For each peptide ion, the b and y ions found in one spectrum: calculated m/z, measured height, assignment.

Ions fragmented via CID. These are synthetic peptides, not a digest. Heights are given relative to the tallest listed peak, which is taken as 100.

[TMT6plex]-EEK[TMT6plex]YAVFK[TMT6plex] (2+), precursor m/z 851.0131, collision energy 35
671.910,100 y7++
523.344,74 y2
607.389,65 y6++
1178.682,57 b6
376.276,45 y1
1079.614,40 b5
622.413,33 y3
693.450,33 y4
1325.751,32 b7
663.379,28 b7++
1008.577,27 b4
540.310,20 b5++
488.255,19 b2
1213.771,19 y6
856.513,18 y5
359.213,16 b1
589.845,16 b6++
1342.813,13 y7
845.513,4 b3
504.792,2 b4++

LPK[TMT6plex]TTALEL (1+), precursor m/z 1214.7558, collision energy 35
1083.661,100 b8
770.497,65 b5
841.534,17 b6
954.619,11 b7
1101.672,6 y8

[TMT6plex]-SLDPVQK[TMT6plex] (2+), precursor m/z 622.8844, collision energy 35
545.313,100 b3
700.456,98 y4
376.276,7 y1
504.334,7 y2
317.202,5 b1
430.286,5 b2
815.482,5 y5
869.493,4 b6
741.434,3 b5
928.567,3 y6
603.403,2 y3

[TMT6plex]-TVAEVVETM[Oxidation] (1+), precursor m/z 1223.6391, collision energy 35
957.545,100 b7
1058.593,85 b8
828.503,83 b6
729.434,70 b5
630.366,49 b4
501.323,11 b3
430.286,8 b2